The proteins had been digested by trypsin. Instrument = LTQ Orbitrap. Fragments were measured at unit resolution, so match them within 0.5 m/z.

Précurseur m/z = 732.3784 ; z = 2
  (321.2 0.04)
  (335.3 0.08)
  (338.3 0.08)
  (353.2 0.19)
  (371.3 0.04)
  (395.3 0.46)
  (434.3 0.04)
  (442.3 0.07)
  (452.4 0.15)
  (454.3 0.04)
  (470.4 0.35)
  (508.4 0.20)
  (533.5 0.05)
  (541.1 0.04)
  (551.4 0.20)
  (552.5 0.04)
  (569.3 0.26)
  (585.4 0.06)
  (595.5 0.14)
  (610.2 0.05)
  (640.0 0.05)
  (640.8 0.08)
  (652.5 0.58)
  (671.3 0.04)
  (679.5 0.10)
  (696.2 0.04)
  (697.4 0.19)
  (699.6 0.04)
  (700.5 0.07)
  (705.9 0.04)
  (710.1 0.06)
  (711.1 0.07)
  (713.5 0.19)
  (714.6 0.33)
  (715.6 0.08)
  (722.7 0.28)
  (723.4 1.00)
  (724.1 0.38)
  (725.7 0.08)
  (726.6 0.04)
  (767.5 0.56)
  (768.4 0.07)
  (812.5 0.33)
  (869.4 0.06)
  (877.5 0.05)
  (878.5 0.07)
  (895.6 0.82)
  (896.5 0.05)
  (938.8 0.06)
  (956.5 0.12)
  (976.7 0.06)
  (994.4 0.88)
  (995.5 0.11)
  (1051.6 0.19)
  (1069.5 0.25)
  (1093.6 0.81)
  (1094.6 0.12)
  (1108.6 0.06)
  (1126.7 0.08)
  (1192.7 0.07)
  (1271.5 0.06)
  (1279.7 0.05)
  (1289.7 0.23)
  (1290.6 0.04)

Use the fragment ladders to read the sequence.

The uncharged mass of the precursor at m/z 732.3784 (2+) is 1462.742 Da.

The y ladder begins at 19.018 (water plus a proton) and is read from the C-terminus:
y2 338.3: +319.3 = a gap that could be R + Y
y3 395.3: +57.0 = G
y4 508.4: +113.1 = L/I
y5 595.5: +87.1 = S
y6 652.5: +57.0 = G
y7 767.5: +115.0 = D
y8 895.6: +128.1 = K/Q
y9 994.4: +98.8 = V
y10 1093.6: +99.2 = V
y11 1192.7: +99.1 = V
y12 1279.7: +87.0 = S
What is left from the last y ion to MH+: 184.0 = a gap that could be A + L/I, or P + S

b ions, from the N-terminus, starting at a proton (1.007):
b? 371.3: +370.3 = residues left unassigned
b? 470.4: +99.1 = V
b? 569.3: +98.9 = V
b? 697.4: +128.1 = K/Q
b? 812.5: +115.1 = D
b? 869.4: +56.9 = G
b? 956.5: +87.1 = S
b? 1069.5: +113.0 = L/I
b? 1126.7: +57.2 = G
b? 1289.7: +163.0 = Y
Last b ion to MH+ minus water: 156.0 = R

Reading, N- to C-terminus: (184.0 Da)SVVV(K/Q)DGSLGYR (unresolved stretches are given as masses). Any L could be I.

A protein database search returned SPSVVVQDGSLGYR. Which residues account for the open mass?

SP accounts for the 184.0 gap (calc. 184.085).
Its calculated mass is 1462.742 Da, and the precursor gives 1462.742.

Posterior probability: 99%
Labelled peaks:
338.3,y2
395.3,y3
508.4,y4
595.5,y5
652.5,y6
767.5,y7
895.6,y8
994.4,y9
1093.6,y10
1192.7,y11
1279.7,y12
640.8,y12²⁺
371.3,b4
470.4,b5
569.3,b6
697.4,b7
812.5,b8
869.4,b9
956.5,b10
1069.5,b11
1126.7,b12
1289.7,b13
321.2,y2-NH3
877.5,y8-H2O
878.5,y8-NH3
976.7,y9-H2O
353.2,b4-H2O
452.4,b5-H2O
551.4,b6-H2O
679.5,b7-H2O
1051.6,b11-H2O
1108.6,b12-H2O
442.3,a5
723.4,precursor-H2O²⁺
552.5,b6-H2O iso1
768.4,y7 iso1
896.5,y8 iso1
995.5,y9 iso1
1094.6,y10 iso1
1290.6,b13 iso1